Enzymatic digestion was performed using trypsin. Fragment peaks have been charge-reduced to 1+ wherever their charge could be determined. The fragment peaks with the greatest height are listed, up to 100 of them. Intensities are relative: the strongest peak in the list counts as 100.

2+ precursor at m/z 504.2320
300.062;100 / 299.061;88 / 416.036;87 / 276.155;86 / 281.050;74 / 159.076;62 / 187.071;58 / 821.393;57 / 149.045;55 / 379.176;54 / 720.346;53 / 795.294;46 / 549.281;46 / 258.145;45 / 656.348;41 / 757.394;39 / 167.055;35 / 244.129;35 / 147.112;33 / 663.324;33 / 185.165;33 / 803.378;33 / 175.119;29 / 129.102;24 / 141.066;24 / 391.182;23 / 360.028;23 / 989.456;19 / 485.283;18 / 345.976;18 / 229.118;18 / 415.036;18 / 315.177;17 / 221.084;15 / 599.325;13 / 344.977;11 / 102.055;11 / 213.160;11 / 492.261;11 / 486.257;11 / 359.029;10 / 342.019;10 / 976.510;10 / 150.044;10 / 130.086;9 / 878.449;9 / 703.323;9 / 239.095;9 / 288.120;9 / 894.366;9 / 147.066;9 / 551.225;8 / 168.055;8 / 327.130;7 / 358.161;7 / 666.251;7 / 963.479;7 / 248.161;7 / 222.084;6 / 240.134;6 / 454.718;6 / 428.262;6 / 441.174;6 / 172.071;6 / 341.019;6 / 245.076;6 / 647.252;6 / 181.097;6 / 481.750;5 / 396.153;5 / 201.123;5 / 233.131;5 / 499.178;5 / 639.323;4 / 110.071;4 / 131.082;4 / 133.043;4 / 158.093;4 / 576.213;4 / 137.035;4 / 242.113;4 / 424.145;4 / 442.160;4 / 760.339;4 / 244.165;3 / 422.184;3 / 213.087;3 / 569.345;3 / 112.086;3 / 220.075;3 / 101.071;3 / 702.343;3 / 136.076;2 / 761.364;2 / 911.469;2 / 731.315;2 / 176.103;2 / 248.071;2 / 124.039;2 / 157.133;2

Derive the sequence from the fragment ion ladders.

Precursor m/z 504.2320, charge 2+, neutral mass 1006.449 Da.

y fragments, read from the C-terminus, starting with one water and one proton (19.018):
y1 175.119: +156.101 = R
y3 379.176: +204.057 = a gap (could be G + M(+15.99), in either order)
y4 492.261: +113.085 = L/I
y5 549.281: +57.020 = G
y6 663.324: +114.043 = N
y7 720.346: +57.022 = G
y8 821.393: +101.047 = T
The whole peptide (MH+) lies 186.06 above the last y ion, matching a gap (could be W, or A + D, or E + G, in either order)

Beginning at a proton (1.007), read the b ions from the N-terminus:
b? 187.071: +186.064 = a gap (could be W, or A + D, or E + G, in either order)
b? 288.120: +101.049 = T

Result: [gap 186.064]TGNGL[gap 204.057]R, incomplete where a mass is shown. I and L are not distinguished.

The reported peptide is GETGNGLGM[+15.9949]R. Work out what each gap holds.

186.064: GE, 186.064 by calculation
204.057: GM[+15.9949], 204.057 by calculation
Peptide mass: 1006.450 Da (calculated).

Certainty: 99%
Interpreted peaks: 102.055: Imm-E, 112.086: Imm-R-NH3, 158.093: y1-NH3, 159.076: a2, 175.119: y1, 187.071: b2, 288.120: b3, 315.177: y3-CH4SO, 327.130: b4-H2O, 379.176: y3, 428.262: y4-CH4SO, 441.174: b5-H2O, 442.160: b5-NH3, 485.283: y5-CH4SO, 492.261: y4, 499.178: b6-NH3, 549.281: y5, 599.325: y6-CH4SO, 656.348: y7-CH4SO, 663.324: y6, 703.323: y7-NH3, 720.346: y7, 757.394: y8-CH4SO, 803.378: y8-H2O, 821.393: y8